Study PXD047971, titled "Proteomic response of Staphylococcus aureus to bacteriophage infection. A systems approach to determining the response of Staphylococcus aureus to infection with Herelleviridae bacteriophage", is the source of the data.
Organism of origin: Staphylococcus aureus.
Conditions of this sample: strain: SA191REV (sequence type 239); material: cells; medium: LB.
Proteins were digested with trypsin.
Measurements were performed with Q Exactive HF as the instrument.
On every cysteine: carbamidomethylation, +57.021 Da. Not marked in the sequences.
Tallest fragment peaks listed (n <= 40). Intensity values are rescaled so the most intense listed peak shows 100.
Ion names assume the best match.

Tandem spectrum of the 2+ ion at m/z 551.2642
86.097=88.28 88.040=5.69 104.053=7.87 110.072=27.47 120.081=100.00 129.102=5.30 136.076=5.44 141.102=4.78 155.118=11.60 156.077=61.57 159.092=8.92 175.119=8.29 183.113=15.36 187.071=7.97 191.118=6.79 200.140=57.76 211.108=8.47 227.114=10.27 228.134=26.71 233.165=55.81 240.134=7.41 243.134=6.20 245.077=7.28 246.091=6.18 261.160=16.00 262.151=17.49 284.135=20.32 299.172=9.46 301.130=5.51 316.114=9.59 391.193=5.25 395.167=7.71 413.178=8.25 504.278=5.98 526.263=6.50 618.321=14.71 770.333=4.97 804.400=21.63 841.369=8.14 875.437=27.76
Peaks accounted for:
y1: 156.08
y2: 227.11
y3: 284.14
y4: 413.18
y5: 526.26
y7: 770.33
y8: 841.37
b2: 261.16
y4-H2O: 395.17
a2: 233.17
internal AD: 187.07
internal EL: 243.13
internal DE: 245.08
internal ADE: 316.11
immonium L/I: 86.10
immonium D: 88.04
immonium H: 110.07
immonium F: 120.08
Call: LFADELEGAH (99%)
Modified residues: none; Formula: C49H72N12O17; Theoretical neutral mass: 1100.5138 Da; Precursor mass error: +0.0 ppm; Share of listed intensity explained: 61%; Neutral mass: 1100.514 Da